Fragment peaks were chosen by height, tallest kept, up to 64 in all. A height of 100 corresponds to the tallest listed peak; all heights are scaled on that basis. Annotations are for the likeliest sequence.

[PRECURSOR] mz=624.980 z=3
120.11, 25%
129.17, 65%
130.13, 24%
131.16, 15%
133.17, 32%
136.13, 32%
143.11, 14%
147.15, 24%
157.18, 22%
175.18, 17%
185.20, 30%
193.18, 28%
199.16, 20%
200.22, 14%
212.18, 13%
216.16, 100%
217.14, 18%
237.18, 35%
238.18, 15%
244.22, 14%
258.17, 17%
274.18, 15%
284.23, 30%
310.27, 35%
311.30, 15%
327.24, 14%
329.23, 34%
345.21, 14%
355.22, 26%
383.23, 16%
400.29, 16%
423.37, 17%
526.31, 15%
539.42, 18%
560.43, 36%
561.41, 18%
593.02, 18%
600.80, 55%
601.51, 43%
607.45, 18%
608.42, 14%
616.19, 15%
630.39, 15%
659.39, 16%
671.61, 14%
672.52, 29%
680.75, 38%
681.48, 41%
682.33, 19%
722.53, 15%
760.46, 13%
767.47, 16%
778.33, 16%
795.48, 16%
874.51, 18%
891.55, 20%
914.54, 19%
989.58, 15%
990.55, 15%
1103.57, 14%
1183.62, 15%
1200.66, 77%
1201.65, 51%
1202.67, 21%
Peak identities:
y1-H2O: 129.17
Y immonium: 136.13
y1: 147.15
b2-NH3: 199.16
y3++: 212.18
b2: 216.16
y2: 310.27
b3: 329.23
b4-NH3: 383.23
b4: 400.29
y3: 423.37
y4: 560.43
y10++: 600.80
y5: 659.39
y11++: 680.75
y6: 760.46
y7: 874.51
y8: 989.58
y9: 1103.57
y10-NH3: 1183.62
y10: 1200.66
y10 isotope: 1201.65
Likeliest peptide: TNLALC(+57.02)PNDNTVHIYK
Match confidence: 99%
Modified residues: carbamidomethylation on C6
Intensity explained: 46%
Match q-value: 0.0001
Protein's organism: Exaiptasia diaphana
Observed mass: 1871.918 Da
Residues whose order the peaks leave open: T1-N2

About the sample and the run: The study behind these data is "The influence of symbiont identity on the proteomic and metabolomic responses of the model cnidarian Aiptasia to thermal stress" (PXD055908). Sample species: Exaiptasia diaphana. The sample: material: host tissue fraction (symbionts removed). The digestion used trypsin. MS instrument: Orbitrap Fusion Lumos | fragmentation: HCD. MS2 resolution: low (0.5 m/z tolerance).